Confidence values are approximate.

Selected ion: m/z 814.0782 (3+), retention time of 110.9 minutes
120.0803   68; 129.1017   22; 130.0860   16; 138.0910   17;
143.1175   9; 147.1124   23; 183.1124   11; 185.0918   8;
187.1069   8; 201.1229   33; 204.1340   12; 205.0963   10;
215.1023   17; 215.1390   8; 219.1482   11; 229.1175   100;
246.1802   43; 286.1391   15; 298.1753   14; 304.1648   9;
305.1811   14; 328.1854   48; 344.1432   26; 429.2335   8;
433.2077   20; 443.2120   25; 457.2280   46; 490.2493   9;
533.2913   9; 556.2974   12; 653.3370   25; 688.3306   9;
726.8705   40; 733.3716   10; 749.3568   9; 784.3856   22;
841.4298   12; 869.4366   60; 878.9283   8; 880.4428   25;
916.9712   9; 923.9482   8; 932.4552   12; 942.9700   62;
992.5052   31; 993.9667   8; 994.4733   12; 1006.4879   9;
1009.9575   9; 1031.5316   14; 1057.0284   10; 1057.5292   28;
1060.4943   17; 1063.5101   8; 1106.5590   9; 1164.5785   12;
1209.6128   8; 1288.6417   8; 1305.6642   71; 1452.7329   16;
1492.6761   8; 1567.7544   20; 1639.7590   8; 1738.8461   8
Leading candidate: IDVEVFGIDFPTNIFKDEDVK
Reliability: firm, 99%
PTMs: none; Formula: C113H170N24O36; Calculated mass: 2439.2210 Da; Explained intensity: 75%; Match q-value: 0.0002; Source protein: Peptidase (NVIE_000010, A0A060HLW8); Location: 161-181; Observed mass: 2439.213 Da; Stretches of unproven order: I1-D2, G7-I8, P11-I14, K16-D17, E18-D19
Assigned peaks: 229.12 b2 | 1305.66 y11 | 120.08 immonium F | 942.97 y16(2+) | 869.44 y15(2+) | 328.19 b3 | 457.23 b4 | 246.18 y2 | 726.87 y12(2+) | 201.12 a2 | 992.51 y17(2+) | 344.14 internal DVE | 880.44 y7 | 443.21 internal DVEV | 653.34 y11(2+) | 147.11 y1 | 784.39 y13(2+) | 129.10 y1-H2O | 433.21 internal EVFG | 1567.75 y13 | 215.10 internal DV | 1452.73 y12 | 130.09 y1-NH3 | 286.14 internal GID | 556.30 b5 | 205.10 internal FG | 1057.03 y18(2+) | 733.37 y6 | 304.16 internal VFG | 1106.56 y19(2+) | 490.25 y4 | 1288.64 y11-NH3 | 187.11 internal DV-CO | 429.23 a4

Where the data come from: Sample organism: Nitrososphaera viennensis EN76. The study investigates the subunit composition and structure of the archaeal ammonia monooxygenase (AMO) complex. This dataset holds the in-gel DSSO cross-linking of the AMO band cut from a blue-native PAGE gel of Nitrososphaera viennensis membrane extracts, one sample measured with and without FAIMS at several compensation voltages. Conditions of this sample: strain: EN76; material: membrane protein complex (ammonia monooxygenase band); treatment: DSSO cross-linking; medium: freshwater medium with ammonium chloride and pyruvate, continuous culture; extract: DDM membrane extract, BN-PAGE band 7. The proteins were cleaved with trypsin. The instrument was Q Exactive HF, and the fragmentation method was HCD.